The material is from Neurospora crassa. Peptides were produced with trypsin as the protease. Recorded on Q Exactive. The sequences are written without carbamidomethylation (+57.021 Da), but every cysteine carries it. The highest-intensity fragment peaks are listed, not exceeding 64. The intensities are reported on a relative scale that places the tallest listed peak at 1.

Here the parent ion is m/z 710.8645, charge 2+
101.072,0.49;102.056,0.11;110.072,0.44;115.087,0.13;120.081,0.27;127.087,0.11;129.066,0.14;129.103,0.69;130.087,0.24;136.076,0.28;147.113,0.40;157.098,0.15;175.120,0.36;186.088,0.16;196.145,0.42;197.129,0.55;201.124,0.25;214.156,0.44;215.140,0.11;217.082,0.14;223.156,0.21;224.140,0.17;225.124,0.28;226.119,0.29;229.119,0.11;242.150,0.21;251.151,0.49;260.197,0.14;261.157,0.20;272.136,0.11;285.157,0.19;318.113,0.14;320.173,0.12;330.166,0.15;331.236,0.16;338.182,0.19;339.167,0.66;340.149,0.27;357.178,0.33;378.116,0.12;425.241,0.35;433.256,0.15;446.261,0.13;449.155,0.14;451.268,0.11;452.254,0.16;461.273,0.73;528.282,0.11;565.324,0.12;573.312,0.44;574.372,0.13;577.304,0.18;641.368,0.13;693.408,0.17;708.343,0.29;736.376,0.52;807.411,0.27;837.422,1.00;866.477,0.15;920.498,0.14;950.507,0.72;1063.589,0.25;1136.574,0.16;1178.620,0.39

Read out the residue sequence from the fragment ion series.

The precursor has m/z 710.8645 and charge 2+, which gives a neutral mass of 1419.714 Da.

y ladder from the C-terminus, baseline water + proton = 19.018:
y1 147.113: +128.095 = K
y2 260.197: +113.084 = L/I
y3 331.236: +71.039 = A
y4 446.261: +115.025 = D
y5 577.304: +131.043 = M
y6 708.343: +131.039 = M
y7 807.411: +99.068 = V
y8 920.498: +113.087 = L/I
y10 1136.574: +216.076 = possibly D + T, or E + S
Final y -> MH+: 284.15 = possibly Q + R

b ladder, starting at 1.007 for a proton, read from the N-terminus:
b? 157.098: +156.091 = possibly R, or G + V
b? 285.157: +128.059 = Q

Reading, N- to C-terminus: [gap 156.091]Q[gap 216.076]LVMMDALK (unresolved stretches are given as masses). I and L are not distinguished.

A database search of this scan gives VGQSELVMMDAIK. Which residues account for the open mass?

- VG: calculated 156.090, observed 156.091
- SE: calculated 216.075, observed 216.076
Total: 1419.710 Da calculated, 1419.714 Da from the precursor.

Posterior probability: 0.99
Ions assigned: {"101.072": "immonium Q", "102.056": "immonium E", "129.103": "a2", "130.087": "y1-NH3", "147.113": "y1", "157.098": "b2", "260.197": "y2", "285.157": "b3", "331.236": "y3", "446.261": "y4", "577.304": "y5", "708.343": "y6", "807.411": "y7", "920.498": "y8", "1136.574": "y10"}